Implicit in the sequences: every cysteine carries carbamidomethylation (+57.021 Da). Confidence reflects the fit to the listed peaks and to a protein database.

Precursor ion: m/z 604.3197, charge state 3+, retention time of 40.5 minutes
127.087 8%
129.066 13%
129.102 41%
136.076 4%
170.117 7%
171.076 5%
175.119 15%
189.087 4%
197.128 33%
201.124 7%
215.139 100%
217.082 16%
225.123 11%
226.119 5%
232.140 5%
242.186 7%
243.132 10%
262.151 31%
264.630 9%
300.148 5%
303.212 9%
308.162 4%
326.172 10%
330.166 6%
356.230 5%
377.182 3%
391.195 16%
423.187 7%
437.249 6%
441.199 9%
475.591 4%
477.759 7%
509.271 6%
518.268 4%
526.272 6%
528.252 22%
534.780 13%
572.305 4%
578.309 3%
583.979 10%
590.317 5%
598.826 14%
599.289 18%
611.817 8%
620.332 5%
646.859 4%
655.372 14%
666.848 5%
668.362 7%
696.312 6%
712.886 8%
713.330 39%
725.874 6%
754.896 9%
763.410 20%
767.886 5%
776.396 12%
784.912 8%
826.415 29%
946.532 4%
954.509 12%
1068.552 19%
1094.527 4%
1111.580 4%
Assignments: no assignments
Rank 1: unassigned
Neutral mass: 1809.937 Da

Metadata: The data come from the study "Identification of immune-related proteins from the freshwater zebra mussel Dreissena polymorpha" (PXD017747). The sample originates from Dreissena polymorpha. Proteins were cut into peptides with trypsin. Mass spectrometer: Q Exactive HF.